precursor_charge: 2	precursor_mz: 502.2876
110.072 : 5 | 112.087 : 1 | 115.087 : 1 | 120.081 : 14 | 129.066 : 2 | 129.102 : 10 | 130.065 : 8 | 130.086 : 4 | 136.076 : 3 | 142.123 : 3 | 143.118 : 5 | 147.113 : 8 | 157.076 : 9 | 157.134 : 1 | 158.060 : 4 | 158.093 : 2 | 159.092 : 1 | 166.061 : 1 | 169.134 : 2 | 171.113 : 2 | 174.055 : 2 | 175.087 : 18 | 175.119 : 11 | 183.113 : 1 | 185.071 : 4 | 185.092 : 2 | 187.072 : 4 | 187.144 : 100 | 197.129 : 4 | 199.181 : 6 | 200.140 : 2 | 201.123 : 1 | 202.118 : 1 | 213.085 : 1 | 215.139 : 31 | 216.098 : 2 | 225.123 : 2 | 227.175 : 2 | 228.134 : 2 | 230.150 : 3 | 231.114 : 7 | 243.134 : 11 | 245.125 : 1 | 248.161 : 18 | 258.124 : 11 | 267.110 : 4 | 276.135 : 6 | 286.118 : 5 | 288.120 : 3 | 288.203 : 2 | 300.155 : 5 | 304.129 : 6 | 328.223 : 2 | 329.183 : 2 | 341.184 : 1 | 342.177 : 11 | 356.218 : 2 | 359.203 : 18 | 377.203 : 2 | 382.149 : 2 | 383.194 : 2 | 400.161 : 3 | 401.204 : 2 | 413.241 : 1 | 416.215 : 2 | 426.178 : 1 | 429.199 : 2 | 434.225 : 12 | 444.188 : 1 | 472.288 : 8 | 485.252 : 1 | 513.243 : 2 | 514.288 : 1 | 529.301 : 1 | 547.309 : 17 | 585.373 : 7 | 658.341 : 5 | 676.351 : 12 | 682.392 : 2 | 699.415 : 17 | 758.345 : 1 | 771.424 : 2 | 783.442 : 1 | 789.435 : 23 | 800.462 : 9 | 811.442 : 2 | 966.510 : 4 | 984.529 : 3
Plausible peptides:
#1 TLLELGETK, almost certain
Mods: none; Chemical formula: C44H78N10O16; Calculated monoisotopic mass: 1002.5597 Da; Intensity explained: 55%
Peak annotations:
y1-H2O: 129.102
y1-NH3: 130.086
LG-CO internal: 143.118
y1: 147.113
LG internal: 171.113
GE internal: 187.072
a2: 187.144
b2-H2O: 197.129
LL-CO internal: 199.181
b2: 215.139
LE-H2O internal: 225.123
LL internal: 227.175
y2-H2O: 230.150
LE internal: 243.134
y2: 248.161
GET internal: 288.120
ELG internal: 300.155
b3: 328.223
LLE internal: 356.218
y3: 377.203
LGET internal: 401.204
LELG internal: 413.241
y4-H2O: 416.215
ELGE internal: 429.199
y4: 434.225
y5-H2O: 529.301
y5: 547.309
y6-H2O: 658.341
y6: 676.351
y7-H2O: 771.424
y7: 789.435

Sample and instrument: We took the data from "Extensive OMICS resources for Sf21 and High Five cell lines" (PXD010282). Species listed for the study: Spodoptera frugiperda and Trichoplusia ni. Experimental condition: strain: Sf21; material: cells; extract: tryptic peptides, high pH reversed-phase prefractionated; method: MaxQuant Andromeda peak list, HCD FTMS. Protease: trypsin. The software merged each recognised isotope cluster into one peak at charge 1.